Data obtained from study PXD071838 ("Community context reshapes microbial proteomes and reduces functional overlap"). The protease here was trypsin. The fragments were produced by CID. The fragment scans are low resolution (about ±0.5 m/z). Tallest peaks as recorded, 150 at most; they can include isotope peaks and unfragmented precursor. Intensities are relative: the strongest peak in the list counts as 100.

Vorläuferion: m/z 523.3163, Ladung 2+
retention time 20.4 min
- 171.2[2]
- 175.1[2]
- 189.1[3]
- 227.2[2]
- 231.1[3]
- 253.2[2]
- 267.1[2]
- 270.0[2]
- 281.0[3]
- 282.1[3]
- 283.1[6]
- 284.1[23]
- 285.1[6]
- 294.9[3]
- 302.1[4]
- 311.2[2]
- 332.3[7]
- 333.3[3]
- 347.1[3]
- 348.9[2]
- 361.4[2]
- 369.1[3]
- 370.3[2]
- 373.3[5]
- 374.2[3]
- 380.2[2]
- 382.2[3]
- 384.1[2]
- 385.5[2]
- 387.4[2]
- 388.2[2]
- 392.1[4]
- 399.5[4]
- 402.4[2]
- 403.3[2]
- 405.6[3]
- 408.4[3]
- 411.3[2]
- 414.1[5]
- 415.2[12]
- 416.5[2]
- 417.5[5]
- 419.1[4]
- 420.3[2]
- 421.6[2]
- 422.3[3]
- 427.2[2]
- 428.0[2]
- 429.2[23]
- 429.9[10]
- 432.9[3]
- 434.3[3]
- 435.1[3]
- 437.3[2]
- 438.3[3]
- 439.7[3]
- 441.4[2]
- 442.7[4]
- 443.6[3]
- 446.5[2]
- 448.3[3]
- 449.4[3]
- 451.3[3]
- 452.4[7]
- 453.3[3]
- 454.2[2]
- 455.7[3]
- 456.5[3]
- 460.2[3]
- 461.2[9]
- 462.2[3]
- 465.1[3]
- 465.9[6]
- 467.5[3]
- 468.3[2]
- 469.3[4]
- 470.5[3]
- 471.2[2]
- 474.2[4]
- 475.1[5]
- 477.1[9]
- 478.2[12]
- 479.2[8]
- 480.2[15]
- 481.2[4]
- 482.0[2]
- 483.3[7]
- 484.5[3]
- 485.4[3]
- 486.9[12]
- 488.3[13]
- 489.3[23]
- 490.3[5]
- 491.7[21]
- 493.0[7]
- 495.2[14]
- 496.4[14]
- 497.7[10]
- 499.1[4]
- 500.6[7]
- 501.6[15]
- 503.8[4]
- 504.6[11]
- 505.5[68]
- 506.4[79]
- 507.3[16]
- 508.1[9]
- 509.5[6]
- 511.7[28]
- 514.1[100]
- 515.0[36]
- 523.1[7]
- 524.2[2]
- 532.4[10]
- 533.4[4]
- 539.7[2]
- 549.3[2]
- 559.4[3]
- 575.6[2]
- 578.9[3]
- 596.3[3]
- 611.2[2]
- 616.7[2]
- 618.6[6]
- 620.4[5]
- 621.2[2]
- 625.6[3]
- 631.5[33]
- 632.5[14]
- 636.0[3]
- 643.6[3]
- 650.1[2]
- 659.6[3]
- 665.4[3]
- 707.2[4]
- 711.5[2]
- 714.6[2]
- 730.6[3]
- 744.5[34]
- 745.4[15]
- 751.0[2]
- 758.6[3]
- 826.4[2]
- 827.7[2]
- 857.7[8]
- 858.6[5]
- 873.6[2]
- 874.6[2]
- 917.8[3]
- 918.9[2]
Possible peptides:
  STILVAEGKK - 0.99
Chemical formula: C46H84N12O15 | Calculated mass: 1044.6179 Da | Protein: Regulator of protease activity HflC, stomatin/prohibitin superfamily (SAMN02745229_02980, A0A1M6AJH2) | Observed mass: 1044.618 Da | Residues the ladder does not order: G8-K10
Marked peaks: b2-H2O at 171.2; b2 at 189.1; b3-H2O at 284.1; y3 at 332.3; b4 at 415.2; y4 at 461.2; y4 isotope at 462.2; y9++ at 480.2; p-H2O++ at 514.1; y5 at 532.4; y5 isotope at 533.4; y6 at 631.5; y6 isotope at 632.5; y7 at 744.5; y7 isotope at 745.4